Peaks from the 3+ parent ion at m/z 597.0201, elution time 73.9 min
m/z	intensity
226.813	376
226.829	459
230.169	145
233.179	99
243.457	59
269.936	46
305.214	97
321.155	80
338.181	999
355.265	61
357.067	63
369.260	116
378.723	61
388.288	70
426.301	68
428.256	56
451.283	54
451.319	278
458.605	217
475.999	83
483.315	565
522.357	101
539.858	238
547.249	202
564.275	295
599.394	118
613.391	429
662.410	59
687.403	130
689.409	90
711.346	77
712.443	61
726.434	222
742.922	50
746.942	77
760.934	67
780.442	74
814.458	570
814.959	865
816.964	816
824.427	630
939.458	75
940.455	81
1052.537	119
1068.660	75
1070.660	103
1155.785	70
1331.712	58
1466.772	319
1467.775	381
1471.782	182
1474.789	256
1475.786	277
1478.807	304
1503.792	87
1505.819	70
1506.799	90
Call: (+304.21)-K(+304.21)LDLFPEYR
Estimated confidence: near certain, 99%
Elemental formula: C72[13C]14H135N15[15N]4O21 | Error: -2.6 ppm | Explained intensity: 36% | Cleavages seen: 6 of 8 | Protein: Putative phosphodiesterase/alkaline phosphatase D (phoD, Q6MK96) | Residues: 99-107 | Stretches of unproven order: P6-E7, Y8-R9
Ions assigned:
tag ion: 305.21
y2-17: 321.16
y2: 338.18
b1^2+: 369.26
b3^2+: 483.32
b4^2+: 539.86
y4-17: 547.25
y4: 564.28
b5^2+: 613.39
y5: 711.35
b7^2+: 726.43
y6: 824.43
y7: 939.46
y7 13C: 940.46
y8: 1052.54

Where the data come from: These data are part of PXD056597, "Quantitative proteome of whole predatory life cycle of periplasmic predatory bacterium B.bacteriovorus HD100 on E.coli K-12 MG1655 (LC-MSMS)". organism=Bdellovibrio bacteriovorus HD100. Sample conditions: strain: HD100 and K-12 MG1655; material: cell pellet; genotype: wild type; medium: Ca/HEPES buffer. The sample was digested using trypsin. Instrument = Orbitrap Fusion Lumos.